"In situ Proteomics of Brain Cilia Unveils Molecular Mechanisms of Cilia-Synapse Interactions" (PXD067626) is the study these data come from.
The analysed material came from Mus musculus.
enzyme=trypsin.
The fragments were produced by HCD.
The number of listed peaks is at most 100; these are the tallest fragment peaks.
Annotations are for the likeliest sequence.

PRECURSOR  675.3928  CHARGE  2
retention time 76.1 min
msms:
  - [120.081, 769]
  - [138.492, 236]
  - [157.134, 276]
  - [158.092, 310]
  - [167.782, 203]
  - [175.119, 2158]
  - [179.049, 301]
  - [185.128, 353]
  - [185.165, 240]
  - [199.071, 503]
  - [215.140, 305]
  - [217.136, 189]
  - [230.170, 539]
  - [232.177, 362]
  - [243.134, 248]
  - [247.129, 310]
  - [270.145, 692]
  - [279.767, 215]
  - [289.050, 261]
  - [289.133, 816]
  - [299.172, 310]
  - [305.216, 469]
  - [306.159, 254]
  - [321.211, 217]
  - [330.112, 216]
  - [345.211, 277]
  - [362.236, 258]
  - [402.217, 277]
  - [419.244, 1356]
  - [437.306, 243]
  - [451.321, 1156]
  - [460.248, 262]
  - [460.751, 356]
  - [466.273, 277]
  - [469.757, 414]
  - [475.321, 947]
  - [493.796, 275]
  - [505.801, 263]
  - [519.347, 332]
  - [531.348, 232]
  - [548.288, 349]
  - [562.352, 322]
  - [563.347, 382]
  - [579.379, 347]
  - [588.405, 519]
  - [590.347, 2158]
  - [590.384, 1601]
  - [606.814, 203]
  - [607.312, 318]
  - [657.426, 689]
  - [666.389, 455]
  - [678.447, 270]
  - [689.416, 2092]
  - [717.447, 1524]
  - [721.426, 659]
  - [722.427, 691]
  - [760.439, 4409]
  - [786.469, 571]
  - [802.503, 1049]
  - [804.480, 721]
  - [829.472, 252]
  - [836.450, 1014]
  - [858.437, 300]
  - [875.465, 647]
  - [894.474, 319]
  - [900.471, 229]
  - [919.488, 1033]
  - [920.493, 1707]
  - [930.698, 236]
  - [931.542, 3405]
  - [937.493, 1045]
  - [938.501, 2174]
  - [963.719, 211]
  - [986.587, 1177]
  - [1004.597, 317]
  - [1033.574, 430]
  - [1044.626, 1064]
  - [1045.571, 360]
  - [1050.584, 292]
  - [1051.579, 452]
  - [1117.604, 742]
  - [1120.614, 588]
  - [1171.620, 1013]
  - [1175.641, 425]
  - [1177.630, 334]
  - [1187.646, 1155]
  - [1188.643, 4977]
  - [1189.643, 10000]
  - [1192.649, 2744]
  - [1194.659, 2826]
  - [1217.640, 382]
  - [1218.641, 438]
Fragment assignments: 175.119 y1 | 306.159 y2 | 419.244 y3 | 548.288 y4 | 760.439 y6 | 875.465 y7 | 362.236 b1 | 475.321 b2 | 590.347 b3 | 689.416 b4 | 802.503 b5 | 931.542 b6 | 1044.626 b7 | 158.092 y1-NH3 | 289.133 y2-NH3 | 402.217 y3-NH3 | 858.437 y7-NH3 | 562.352 a3 | 666.389 precursor-H2O++ | 305.216 whole tag
Proposed peptides:
1. (tmtpro)-GLDVLEIMR | 99%
PTMs: a TMTpro tag on the N-terminus
Chemical formula: C53[13C]7H105N13[15N]2O17S
Calculated monoisotopic mass: 1348.7709 Da
Mass error: +0.1 ppm
Species: Mus musculus
Order not shown by the fragments: none